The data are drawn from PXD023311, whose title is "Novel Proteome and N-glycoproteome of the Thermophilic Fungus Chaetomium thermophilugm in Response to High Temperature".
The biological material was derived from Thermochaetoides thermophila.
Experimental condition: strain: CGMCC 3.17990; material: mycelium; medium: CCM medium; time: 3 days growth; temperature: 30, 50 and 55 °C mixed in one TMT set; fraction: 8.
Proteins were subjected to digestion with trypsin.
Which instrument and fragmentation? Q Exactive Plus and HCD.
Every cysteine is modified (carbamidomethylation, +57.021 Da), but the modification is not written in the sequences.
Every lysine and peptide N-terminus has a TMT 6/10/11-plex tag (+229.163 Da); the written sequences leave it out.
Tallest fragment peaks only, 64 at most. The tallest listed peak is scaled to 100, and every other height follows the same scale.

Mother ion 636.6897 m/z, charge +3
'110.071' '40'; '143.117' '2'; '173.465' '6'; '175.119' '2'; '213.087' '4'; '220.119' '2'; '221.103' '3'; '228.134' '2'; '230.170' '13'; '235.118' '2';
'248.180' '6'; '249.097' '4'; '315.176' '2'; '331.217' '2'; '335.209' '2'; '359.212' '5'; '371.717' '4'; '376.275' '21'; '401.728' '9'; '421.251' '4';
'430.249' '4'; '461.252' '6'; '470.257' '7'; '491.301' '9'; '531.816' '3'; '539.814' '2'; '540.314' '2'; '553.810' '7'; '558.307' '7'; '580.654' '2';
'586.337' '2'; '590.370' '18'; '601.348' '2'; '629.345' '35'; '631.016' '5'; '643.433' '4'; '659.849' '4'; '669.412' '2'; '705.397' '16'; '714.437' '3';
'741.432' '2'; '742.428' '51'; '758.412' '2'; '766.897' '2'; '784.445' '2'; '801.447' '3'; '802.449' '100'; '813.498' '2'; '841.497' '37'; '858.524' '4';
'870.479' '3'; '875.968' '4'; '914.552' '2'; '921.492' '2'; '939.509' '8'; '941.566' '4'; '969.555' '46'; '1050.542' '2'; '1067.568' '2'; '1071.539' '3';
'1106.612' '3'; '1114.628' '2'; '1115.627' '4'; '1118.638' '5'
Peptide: EAGAALVQHPDVDK
Conf.: confident
Modified residues: only the fixed ones
Molecular formula: C78[13C]8H140N20[15N]2O26
Monoisotopic mass: 1907.0518 Da
Error: -2.4 ppm
Intensity explained: 85%
Protein's organism: Chaetomium thermophilum
Residues whose order the peaks leave open: G3-A4
Fragment matches: 110.071 [imm H], 213.087 [PD internal], 228.134 [VQ internal], 230.170 [intact tag], 235.118 [HP internal], 331.217 [a1], 359.212 [b1], 376.275 [y1], 401.728 [y5(2+)], 430.249 [b2], 461.252 [y6-H2O(2+)], 470.257 [y6(2+)], 491.301 [y2], 553.810 [b9(2+)], 558.307 [b4], 590.370 [y3], 601.348 [a5], 629.345 [b5], 631.016 [parent-NH3(3+)], 659.849 [b11(2+)], 705.397 [y4], 714.437 [a6], 742.428 [b6], 766.897 [b13(2+)], 784.445 [y5-H2O], 802.449 [y5], 813.498 [a7], 841.497 [b7], 921.492 [y6-H2O], 939.509 [y6], 941.566 [a8], 969.555 [b8], 1050.542 [y7-NH3], 1067.568 [y7], 1106.612 [b9]